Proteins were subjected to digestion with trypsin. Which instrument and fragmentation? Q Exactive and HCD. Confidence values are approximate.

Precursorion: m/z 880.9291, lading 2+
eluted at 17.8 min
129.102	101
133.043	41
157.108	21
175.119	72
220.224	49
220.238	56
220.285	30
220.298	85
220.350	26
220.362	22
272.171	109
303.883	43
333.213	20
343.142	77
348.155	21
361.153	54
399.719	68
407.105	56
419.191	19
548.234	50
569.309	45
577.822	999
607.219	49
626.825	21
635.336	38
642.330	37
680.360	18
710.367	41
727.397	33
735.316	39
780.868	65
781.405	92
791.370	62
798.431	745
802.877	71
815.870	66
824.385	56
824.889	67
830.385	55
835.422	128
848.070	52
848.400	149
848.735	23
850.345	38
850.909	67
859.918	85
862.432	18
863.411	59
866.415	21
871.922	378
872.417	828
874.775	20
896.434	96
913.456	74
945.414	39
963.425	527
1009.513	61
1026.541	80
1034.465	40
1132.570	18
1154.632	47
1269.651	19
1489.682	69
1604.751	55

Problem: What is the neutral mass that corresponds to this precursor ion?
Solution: M = (m/z − 1.00728) × 2 = 1759.844 Da.

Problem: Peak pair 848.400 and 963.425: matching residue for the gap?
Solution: Peak-to-peak difference 115.025; matches aspartate (D), residue mass 115.027.

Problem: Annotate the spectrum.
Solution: 133.043 = immonium C(cam); 157.108 = y1-H2O; 175.119 = y1; 272.171 = y2; 343.142 = b3-H2O; 361.153 = b3; 399.719 = y8^2; 407.105 = int C[Carbamidomethyl]MD; 569.309 = y11-NH3^2; 577.822 = y11^2; 607.219 = b5; 626.825 = y12-NH3^2; 635.336 = y12^2; 710.367 = y7-NH3; 727.397 = y7; 735.316 = b6; 780.868 = y14^2; 781.405 = y8-NH3; 798.431 = y8; 815.870 = y15-NH3^2; 824.385 = y15^2; 824.889 = y15^2 13C; 830.385 = b7-H2O; 848.400 = b7; 871.922 = precursor-H2O^2; 872.417 = precursor-NH3^2; 896.434 = y9-NH3; 913.456 = y9; 945.414 = b8-H2O; 963.425 = b8; 1009.513 = y10-NH3; 1026.541 = y10; 1034.465 = b9; 1154.632 = y11; 1269.651 = y12; 1489.682 = b14

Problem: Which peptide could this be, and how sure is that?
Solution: ISC[Carbamidomethyl]MDKLDAGGGQRPR (99%)

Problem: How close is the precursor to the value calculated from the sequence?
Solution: The calculated value is m/z 880.9302, and the resulting error is -1.2 ppm.